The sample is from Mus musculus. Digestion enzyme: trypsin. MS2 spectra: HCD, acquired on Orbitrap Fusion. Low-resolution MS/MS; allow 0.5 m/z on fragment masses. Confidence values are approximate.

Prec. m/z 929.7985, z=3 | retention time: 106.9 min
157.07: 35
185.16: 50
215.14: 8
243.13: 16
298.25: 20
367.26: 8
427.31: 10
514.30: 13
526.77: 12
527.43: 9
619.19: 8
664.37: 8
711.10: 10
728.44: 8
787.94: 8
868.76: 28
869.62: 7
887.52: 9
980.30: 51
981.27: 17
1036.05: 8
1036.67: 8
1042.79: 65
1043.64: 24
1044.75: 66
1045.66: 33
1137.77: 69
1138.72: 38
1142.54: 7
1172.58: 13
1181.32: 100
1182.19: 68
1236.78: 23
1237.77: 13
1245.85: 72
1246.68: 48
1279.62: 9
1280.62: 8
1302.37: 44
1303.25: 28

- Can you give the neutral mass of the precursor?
  2786.374 Da, obtained as 3 × (m/z − 1.00728).

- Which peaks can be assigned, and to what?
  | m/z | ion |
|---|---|
| 367.26 | y_3 |
| 728.44 | y_6 |
| 1142.54 | y_9 |
| 1279.62 | y_10 |
| 980.30 | y_16^2 |
| 1044.75 | y_17^2 |
| 1181.32 | y_19^2 |
| 787.94 | y_19^3 |
| 1245.85 | y_20^2 |
| 1302.37 | y_21^2 |
| 868.76 | y_21^3 |
| 185.16 | b_2 |
| 298.25 | b_3 |
| 427.31 | b_4 |
| 1236.78 | y_20-H2O^2 |
| 157.07 | a_2 |
| 514.30 | y_4 or b_5 |
| 1137.77 | y_18^2 or b_19^2 |
| 1280.62 | y_10 isotope |

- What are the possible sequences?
  ALLESWEVSQDLHHWIDLTFGYK
Assignment confidence: confident, 99%

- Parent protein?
  WD repeat-containing protein 81 (Wdr81, Q5ND34), residues 528 to 550.